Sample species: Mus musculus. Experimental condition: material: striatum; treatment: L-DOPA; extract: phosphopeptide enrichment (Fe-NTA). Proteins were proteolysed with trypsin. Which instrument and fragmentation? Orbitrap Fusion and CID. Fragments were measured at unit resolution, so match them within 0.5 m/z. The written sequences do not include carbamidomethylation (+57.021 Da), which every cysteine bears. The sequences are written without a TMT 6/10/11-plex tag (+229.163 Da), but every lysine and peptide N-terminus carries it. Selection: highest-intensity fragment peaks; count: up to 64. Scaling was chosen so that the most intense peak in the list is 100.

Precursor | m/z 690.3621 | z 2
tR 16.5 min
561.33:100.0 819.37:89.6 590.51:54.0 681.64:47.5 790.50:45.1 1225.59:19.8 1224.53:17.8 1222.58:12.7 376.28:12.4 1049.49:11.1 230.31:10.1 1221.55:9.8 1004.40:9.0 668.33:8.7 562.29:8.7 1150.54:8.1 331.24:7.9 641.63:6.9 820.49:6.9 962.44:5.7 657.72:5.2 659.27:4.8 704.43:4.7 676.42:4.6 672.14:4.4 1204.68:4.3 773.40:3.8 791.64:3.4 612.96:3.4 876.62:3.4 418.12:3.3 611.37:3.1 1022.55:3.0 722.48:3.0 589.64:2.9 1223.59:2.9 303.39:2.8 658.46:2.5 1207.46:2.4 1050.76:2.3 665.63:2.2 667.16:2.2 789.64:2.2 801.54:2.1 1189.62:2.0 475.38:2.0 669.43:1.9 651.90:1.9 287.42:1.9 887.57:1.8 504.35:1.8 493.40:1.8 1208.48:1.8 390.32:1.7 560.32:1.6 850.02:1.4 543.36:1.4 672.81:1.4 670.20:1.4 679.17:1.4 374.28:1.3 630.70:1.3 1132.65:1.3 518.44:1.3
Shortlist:
* TSGDNDGQK (almost certain)
Modifications: only the fixed ones
Molecular formula: C50[13C]8H96N14[15N]2O22
Calculated mass: 1378.7094 Da
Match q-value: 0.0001
Observed mass: 1378.710 Da
Annotation: 331.24 = b1, 376.28 = y1, 418.12 = b2, 504.35 = y2, 561.33 = y3, 562.29 = y3 13C, 658.46 = y4-18, 659.27 = y4-17, 676.42 = y4, 681.64 = precursor-18^2, 704.43 = b5, 773.40 = y5-17, 790.50 = y5, 791.64 = y5 13C, 819.37 = b6, 820.49 = b6 13C, 962.44 = y7, 1004.40 = b8, 1049.49 = y8